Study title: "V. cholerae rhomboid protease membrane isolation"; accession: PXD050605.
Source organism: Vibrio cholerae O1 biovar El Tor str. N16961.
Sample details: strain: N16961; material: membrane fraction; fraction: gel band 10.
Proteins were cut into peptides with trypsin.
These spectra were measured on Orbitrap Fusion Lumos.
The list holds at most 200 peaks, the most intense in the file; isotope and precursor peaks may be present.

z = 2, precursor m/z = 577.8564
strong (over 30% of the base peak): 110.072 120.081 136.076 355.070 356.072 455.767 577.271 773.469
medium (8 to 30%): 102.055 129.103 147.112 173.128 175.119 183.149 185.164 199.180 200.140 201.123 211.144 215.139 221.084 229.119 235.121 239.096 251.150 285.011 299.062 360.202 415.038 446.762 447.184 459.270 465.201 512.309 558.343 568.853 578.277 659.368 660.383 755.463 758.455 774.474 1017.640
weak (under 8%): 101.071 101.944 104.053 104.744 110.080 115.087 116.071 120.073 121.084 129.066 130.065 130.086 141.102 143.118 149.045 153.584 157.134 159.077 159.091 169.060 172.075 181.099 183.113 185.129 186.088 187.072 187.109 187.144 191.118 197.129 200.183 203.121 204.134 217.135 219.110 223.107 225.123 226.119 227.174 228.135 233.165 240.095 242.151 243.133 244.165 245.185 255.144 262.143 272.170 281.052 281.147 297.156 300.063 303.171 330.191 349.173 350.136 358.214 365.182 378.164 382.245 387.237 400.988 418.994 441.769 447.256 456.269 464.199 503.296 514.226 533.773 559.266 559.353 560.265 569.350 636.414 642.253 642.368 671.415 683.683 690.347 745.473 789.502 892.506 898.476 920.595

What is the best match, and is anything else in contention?
HPLQALLHLL, firm

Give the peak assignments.
y2 245.19 | y3 382.25 | y8 920.60 | y9 1017.64 | b2 235.12 | b6 660.38 | b7 773.47 | b7^2 387.24 | b8^2 455.77 | b9^2 512.31 | y2-H2O 227.17 | b3-H2O 330.19 | b6-H2O 642.37 | b7-H2O 755.46 | b8-H2O^2 446.76 | b8-NH3^2 447.26 | a7 745.47 | precursor-H2O^2 568.85 | immonium Q 101.07 | immonium H 110.07 | b8^2 iso1 456.27 | precursor-H2O^2 iso1 569.35 | b7 iso1 774.47

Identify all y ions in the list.
y2, y3, y8 and y9.

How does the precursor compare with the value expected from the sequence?
The theoretical value, m/z 577.8559, yields a relative error of +0.9 ppm.